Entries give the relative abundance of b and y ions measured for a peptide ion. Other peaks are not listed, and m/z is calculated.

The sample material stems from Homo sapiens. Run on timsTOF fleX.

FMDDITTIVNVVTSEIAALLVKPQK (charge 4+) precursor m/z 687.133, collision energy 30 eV
279.116 33 b2
500.319 31 y4
509.170 5 b4
540.861 37 y10++
622.254 38 b5
648.898 81 y12++
699.422 100 y13++
712.472 52 y6
723.302 13 b6
748.956 56 y14++
798.490 66 y15++
824.349 28 b7
825.556 33 y7
855.512 49 y16++
896.593 24 y8
905.046 32 y17++
937.434 5 b8
961.588 24 y18++
967.630 44 y9
1036.502 11 b9
1080.714 20 y10
1150.545 9 b10
1209.757 5 y11
1397.836 22 y13

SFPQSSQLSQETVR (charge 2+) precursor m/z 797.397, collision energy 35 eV
375.235 30 y3
460.219 73 b4
547.251 11 b5
632.336 28 y5
634.283 57 b6
719.368 95 y6
832.452 85 y7
875.426 100 b8
960.511 44 y8
1047.543 12 y9
1090.516 66 b10
1134.575 60 y10
1262.634 10 y11
1320.607 25 b12
1359.686 10 y12
1419.675 23 b13

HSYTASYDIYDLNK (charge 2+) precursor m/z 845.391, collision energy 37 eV
225.098 55 b2
261.156 62 y2
374.240 83 y3
388.162 57 b3
489.267 100 y4
560.246 70 b5
647.278 57 b6
765.414 58 y6
880.441 22 y7
925.369 87 b8
1038.453 64 b9
1130.536 35 y9
1201.516 41 b10
1201.573 36 y10
1465.685 26 y12
1552.717 11 y13

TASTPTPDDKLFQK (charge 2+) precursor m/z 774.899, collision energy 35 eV
458.225 86 b5
559.272 91 b6
663.419 75 y5
778.446 100 y6
990.525 60 y8
1091.573 11 y9
1188.626 77 y10
1274.626 28 b12
1402.685 77 b13